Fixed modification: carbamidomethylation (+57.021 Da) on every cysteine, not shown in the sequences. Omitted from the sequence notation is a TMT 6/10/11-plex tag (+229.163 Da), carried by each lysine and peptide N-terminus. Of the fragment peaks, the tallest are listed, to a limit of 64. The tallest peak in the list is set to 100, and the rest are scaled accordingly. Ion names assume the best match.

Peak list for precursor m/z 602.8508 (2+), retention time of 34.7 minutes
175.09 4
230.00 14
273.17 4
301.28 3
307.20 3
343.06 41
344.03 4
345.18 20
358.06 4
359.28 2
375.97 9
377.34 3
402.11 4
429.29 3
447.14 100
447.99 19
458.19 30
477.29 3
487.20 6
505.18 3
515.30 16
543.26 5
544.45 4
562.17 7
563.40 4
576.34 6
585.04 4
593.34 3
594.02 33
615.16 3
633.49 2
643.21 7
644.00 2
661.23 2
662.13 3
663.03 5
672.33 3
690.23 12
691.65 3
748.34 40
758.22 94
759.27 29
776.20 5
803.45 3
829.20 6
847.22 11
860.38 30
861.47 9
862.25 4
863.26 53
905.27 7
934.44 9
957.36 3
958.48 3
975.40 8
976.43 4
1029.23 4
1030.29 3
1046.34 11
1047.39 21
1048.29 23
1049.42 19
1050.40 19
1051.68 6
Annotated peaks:
* 375.97 = y1 +K
* 447.14 = y2 +A
* 562.17 = y3 +D
* 690.23 = y4 +Q
* 803.45 = y5 +L
* 860.38 = y6 +G
* 345.18 = b1 +D
* 402.11 = b2 +G
* 515.30 = b3 +L
* 643.21 = b4 +Q
* 758.22 = b5 +D
* 829.20 = b6 +A
* 358.06 = y1-H2O
* 672.33 = y4-H2O
* 487.20 = a3
* 594.02 = precursor-H2O^2
* 447.99 = y2 M+1
* 759.27 = b5 M+1
* 861.47 = y6 M+1
Interpretation: DGLQDAK
Match confidence: very strong
Elemental formula: C46[13C]8H91N11[15N]2O17; Monoisotopic mass: 1203.6865 Da; Mass error: +0.5 ppm; Explained intensity: 50%; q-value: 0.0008; Observed mass: 1203.687 Da

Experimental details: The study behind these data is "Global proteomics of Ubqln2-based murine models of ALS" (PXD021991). Species in the dataset: Homo sapiens and Mus musculus. Sample conditions: material: hippocampus; tmt channels: Ubqln2 knockout and wild type littermates mixed; method: TMT10-plex SPS-MS3, Orbitrap Fusion; fraction: 10. enzyme=trypsin. Ion dissociation was performed by CID. Fragment tolerance: 0.5 m/z.